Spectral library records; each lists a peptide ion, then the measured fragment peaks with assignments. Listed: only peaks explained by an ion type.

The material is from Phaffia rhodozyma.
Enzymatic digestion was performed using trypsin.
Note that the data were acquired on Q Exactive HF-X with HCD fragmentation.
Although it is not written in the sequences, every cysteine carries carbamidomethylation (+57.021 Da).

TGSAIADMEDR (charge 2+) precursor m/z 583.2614
131.082/10 = a2
145.061/4 = int. GS
157.133/6 = int. AI-CO
159.076/31 = b2
175.119/28 = y1
185.128/5 = int. AI
198.087/5 = int. GSA-H2O
216.098/4 = int. GSA
228.098/27 = b3-H2O
246.108/23 = b3
254.150/5 = int. SAI-H2O
272.160/5 = int. SAI
289.150/4 = a4
290.145/14 = y2
299.135/37 = b4-H2O
317.145/23 = b4
402.234/10 = a5
412.219/5 = b5-H2O
419.187/4 = y3
430.229/6 = b5
550.229/32 = y4
665.255/29 = y5
736.293/100 = y6
849.377/44 = y7
920.413/22 = y8
1007.446/11 = y9
1064.465/4 = y10
How sure: almost certain

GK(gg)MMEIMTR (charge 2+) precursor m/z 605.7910
175.119/34 = y1
283.140/13 = b2-NH3
300.166/19 = b2
407.205/14 = y3
431.205/13 = b3
520.292/24 = y4
649.334/30 = y5
780.374/59 = y6
911.414/100 = y7
How sure: almost certain